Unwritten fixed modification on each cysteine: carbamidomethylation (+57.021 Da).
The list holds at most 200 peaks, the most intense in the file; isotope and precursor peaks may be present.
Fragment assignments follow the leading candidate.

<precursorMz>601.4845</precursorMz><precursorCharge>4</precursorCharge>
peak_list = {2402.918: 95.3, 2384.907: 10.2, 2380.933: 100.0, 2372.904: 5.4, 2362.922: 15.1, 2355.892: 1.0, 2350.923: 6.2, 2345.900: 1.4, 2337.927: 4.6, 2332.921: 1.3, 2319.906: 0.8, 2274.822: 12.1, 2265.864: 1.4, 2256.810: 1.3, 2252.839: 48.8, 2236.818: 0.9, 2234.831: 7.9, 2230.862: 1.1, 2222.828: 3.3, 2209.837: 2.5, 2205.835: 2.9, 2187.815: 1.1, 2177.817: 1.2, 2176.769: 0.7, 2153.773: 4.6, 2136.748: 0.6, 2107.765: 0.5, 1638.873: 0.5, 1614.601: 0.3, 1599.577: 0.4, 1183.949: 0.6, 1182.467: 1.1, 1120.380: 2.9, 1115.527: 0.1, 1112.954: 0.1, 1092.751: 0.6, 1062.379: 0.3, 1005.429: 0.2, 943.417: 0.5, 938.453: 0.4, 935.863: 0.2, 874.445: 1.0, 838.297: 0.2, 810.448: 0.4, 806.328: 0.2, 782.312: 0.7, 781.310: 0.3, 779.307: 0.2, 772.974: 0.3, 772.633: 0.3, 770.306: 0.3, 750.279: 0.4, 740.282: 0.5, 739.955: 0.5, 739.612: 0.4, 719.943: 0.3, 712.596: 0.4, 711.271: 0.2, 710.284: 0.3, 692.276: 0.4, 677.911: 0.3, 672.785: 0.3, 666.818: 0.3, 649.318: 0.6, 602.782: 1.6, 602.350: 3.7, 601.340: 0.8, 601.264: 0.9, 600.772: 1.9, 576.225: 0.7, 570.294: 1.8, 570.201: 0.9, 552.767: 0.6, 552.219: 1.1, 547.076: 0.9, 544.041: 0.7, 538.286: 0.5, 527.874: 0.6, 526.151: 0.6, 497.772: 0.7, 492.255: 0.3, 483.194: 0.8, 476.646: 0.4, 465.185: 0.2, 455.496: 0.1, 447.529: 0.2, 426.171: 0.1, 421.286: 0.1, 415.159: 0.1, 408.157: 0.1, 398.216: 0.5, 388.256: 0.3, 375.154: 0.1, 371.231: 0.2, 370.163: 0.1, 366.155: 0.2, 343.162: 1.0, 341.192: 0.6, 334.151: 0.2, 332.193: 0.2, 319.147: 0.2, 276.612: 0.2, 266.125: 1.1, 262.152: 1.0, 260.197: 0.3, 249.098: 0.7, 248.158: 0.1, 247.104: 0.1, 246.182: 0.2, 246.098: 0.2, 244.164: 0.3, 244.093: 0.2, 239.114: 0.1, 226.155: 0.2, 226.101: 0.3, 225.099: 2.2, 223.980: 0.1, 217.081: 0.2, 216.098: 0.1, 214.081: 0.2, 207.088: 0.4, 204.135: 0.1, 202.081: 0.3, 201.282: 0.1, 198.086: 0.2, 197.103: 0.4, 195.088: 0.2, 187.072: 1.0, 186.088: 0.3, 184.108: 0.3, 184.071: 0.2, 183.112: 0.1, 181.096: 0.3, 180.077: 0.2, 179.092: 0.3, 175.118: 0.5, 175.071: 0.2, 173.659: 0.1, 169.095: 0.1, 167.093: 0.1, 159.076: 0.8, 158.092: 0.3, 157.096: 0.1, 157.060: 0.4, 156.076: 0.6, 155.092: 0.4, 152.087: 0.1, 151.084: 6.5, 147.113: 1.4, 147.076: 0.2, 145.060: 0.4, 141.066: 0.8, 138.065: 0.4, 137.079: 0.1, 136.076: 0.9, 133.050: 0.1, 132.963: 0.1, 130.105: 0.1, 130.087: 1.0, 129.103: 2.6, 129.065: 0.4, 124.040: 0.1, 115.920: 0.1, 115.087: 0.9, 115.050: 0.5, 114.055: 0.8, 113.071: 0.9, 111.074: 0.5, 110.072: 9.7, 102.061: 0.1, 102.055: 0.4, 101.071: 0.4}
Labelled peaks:
mz,ion
101.071,immonium Q
102.055,immonium E
110.072,immonium H
111.074,immonium H 13C
129.103,y1-H2O
130.087,y1-NH3
130.105,y1-H2O 13C
138.065,b2++
147.113,y1
710.284,y16+++
1120.380,b17-NH3++
2256.810,b17
2265.864,y17
2402.918,precursor
Suggested sequence: HHQCHCNARCQEFGNCCK
Estimated probability: 0.60
Precursor neutral mass: 2401.909 Da

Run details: organism=Homo sapiens. The study maps chromatin-bound STAG1 (SA1) interaction partners in HCT116 cells with and without acute auxin-induced RAD21 (cohesin) degradation. SA1 immunoprecipitations from untreated, auxin-treated, control siRNA and SA1 siRNA cells, plus IgG mock pulldowns, were compared by label-free quantification in three biological replicates. Sample details: strain: HCT116 RAD21-mAID-mClover OsTIR1; material: chromatin-bound protein immunoprecipitate. The proteins were cleaved with trypsin. The instrument was Q Exactive. Fragment peaks have been charge-reduced to 1+ wherever their charge could be determined.